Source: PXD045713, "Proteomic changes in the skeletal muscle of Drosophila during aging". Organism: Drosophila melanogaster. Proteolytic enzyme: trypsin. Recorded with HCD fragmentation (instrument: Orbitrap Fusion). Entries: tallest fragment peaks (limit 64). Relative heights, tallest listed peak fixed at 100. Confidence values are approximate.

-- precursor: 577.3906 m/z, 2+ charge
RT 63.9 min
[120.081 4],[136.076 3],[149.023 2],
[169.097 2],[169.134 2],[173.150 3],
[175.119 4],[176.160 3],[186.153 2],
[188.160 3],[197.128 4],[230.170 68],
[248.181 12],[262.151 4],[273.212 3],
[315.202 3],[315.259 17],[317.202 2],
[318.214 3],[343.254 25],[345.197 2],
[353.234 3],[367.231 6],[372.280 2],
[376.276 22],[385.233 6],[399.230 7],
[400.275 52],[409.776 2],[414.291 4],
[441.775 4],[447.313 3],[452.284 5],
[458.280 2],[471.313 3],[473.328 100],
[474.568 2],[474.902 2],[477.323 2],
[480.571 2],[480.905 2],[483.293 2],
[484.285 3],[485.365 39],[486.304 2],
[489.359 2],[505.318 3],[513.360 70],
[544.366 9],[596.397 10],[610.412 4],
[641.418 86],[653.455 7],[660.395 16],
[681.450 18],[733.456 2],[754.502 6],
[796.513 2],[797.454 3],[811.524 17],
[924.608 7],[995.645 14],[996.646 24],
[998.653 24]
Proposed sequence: (tmt)-LGLPAPK(tmt)
Reliability: 0.99
Also possible: none
Mods: a TMT 6/10/11-plex tag on the N-terminus and a TMT 6/10/11-plex tag on K7
Theoretical neutral mass: 1152.7636 Da
Backbone bonds with an ion: 6 of 6
Source protein: Equilibrative nucleoside transporter 2, isoform A (Ent2, Q9VMB6)
Location: 46-52
Precursor neutral mass: 1152.767 Da
Order not fixed by the main ion series: none
Annotated peaks:
473.328  y2
641.418  y4
513.360  b3
230.170  intact tag
400.275  b2
485.365  a3
343.254  b1
376.276  y1
681.450  b5
811.524  y6
315.259  a1
544.366  y3
653.455  a5
754.502  y5
610.412  b4
372.280  a2
169.097  internal PA